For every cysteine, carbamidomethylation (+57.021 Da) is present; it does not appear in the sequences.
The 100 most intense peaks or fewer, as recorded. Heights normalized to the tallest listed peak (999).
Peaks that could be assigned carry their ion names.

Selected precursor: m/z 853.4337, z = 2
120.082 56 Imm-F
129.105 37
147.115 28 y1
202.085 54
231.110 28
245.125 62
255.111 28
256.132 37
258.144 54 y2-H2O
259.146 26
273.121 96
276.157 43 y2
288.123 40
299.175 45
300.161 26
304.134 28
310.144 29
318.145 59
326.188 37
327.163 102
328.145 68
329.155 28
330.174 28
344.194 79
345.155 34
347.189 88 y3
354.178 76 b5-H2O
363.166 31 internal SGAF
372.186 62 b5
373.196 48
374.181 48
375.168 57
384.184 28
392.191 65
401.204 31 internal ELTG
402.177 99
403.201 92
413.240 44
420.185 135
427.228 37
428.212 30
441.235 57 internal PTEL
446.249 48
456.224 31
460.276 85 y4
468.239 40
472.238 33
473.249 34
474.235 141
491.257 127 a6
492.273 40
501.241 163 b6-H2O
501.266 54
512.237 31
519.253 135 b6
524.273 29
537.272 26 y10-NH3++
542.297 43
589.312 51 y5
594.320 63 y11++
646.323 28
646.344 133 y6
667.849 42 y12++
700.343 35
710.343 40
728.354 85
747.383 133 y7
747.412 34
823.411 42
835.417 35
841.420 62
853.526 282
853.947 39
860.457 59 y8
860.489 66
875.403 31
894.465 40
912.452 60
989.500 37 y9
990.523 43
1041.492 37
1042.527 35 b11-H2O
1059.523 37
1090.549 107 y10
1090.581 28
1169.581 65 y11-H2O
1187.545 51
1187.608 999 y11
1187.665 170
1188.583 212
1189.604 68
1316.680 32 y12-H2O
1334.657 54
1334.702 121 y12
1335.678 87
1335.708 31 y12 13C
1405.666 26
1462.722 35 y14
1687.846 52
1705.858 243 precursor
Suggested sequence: VGSGAFPTELTGELAEK
Assignment confidence: 0.99
Modified residues: none | Theoretical neutral mass: 1704.8570 Da | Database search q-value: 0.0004 | Protein: Adenylosuccinate synthetase (TcWFU_000557, A0ABR4QJR7) | Stretches of unproven order: V1-S3, G4-A5

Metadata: Sample from Taenia hydatigena. The study compares the proteomes of two parts of the larval cyst (Cysticercus tenuicollis) of the canine tapeworm Taenia hydatigena: the scolex (CS) and the cyst without the scolex (CWS). The cysts were collected from the mesentery of slaughtered sheep and profiled by label-free LC-MS/MS, with selected proteins validated by Western blotting. Proteins were cut into peptides with trypsin. Analysis was carried out on TripleTOF 5600.